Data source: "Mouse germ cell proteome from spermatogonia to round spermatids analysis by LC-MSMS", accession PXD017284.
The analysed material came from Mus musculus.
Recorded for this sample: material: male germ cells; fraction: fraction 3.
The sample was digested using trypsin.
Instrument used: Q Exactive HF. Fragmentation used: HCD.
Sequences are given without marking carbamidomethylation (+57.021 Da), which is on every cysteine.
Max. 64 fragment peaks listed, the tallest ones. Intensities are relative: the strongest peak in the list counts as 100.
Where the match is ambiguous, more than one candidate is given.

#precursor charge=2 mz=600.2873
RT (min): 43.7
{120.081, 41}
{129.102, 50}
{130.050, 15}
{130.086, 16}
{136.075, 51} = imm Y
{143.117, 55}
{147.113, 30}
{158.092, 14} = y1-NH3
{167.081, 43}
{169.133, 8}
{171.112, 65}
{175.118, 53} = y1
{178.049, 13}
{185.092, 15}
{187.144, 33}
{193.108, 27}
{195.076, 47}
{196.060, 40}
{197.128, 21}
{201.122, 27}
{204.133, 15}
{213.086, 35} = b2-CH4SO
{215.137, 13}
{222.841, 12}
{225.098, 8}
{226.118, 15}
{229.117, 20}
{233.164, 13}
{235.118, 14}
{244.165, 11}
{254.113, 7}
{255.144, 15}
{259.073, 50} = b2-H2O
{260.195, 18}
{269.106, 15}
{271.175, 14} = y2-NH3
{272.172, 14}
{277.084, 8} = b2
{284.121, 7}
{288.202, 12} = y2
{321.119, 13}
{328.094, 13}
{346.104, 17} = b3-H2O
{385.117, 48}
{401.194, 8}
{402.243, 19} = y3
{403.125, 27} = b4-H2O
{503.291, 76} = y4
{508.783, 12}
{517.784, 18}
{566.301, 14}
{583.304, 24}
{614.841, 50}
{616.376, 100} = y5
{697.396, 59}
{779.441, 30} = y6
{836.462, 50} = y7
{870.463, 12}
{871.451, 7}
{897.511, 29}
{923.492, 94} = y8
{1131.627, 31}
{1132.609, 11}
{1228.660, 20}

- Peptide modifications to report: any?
  Modified: yes (oxidation on M2).

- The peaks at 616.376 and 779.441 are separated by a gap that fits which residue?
  Delta = 163.065; match: tyrosine (Y) (residue mass 163.063).

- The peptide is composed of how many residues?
  10 residues long.

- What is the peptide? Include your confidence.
  EM(ox)SGYLTNLR
Confidence: 0.99
Alternative assignments: none